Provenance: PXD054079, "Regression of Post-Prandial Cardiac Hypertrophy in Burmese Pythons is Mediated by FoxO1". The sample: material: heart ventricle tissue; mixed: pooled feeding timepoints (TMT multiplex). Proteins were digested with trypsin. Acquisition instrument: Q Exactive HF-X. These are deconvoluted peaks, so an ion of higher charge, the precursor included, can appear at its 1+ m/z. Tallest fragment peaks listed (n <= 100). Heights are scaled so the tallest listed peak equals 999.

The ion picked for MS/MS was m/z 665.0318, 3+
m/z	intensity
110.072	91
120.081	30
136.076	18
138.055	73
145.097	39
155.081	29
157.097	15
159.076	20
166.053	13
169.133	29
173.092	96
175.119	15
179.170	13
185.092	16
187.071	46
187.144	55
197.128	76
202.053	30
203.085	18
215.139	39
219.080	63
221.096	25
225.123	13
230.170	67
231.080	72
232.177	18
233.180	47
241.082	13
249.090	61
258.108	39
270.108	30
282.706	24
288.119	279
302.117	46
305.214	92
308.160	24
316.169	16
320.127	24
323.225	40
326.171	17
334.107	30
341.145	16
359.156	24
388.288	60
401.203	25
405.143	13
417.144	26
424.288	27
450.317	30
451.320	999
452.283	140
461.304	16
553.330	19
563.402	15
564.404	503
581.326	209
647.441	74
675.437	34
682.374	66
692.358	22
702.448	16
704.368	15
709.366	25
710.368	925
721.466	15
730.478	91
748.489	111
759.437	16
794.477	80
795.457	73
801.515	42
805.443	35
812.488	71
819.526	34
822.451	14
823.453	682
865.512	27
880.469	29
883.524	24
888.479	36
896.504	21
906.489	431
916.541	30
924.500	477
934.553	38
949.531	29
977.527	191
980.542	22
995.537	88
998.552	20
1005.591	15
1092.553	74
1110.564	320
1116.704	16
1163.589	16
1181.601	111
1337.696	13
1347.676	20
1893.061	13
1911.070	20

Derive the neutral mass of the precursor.
The calculation (m/z − 1.00728) × 3 returns 1992.074 Da.

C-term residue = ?
It is lysine (K).

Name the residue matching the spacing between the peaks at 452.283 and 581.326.
Observed 129.043, residue mass 129.043, matched to glutamate (E).

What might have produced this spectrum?
(+304.21)-FEEITADAM(+15.99)TLK(+304.21) [secure]

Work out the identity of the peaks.
120.08 imm(F); 145.10 internal-TA-CO; 155.08 internal-TA-H2O; 159.08 internal-AD-CO; 173.09 internal-TA; 187.07 internal-AD; 187.14 internal-IT-CO; 197.13 internal-IT-H2O; 215.14 internal-IT; 219.08 internal-AM(+15.99); 221.10 internal-M(+15.99)T-CO; 231.08 internal-M(+15.99)T-H2O; 249.09 internal-M(+15.99)T; 258.11 internal-ADA; 270.11 internal-TAD-H2O; 282.71 y2 2+; 288.12 internal-TAD; 302.12 internal-AM(+15.99)T-H2O; 305.21 tag ion; 320.13 internal-AM(+15.99)T; 334.11 internal-DAM(+15.99); 359.16 internal-TADA; 401.20 internal-ITAD; 405.14 internal-ADAM(+15.99); 424.29 a1; 451.32 y1; 452.28 b1; 553.33 a2; 564.40 y2; 581.33 b2; 647.44 y3-H2O; 682.37 a3; 692.36 b3-H2O; 710.37 b3; 748.49 y4-CH4SO; 794.48 y4-H2O; 795.46 y4-NH3; 805.44 b4-H2O; 812.49 y4; 819.53 y5-CH4SO; 823.45 b4; 865.51 y5-H2O; 883.52 y5; 896.50 a5; 906.49 b5-H2O; 924.50 b5; 934.55 y6-CH4SO; 977.53 b6-H2O; 980.54 y6-H2O; 995.54 b6; 998.55 y6; 1005.59 y7-CH4SO; 1092.55 b7-H2O; 1110.56 b7; 1163.59 b8-H2O; 1181.60 b8

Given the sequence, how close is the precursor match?
Calculated m/z 665.0318 implies an error of 0.0 ppm.

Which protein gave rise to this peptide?
Titin (TTN, A0A9F5I8Y1), residues 19379 to 19390.

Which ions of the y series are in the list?
y1, y2, y4, y5 and y6.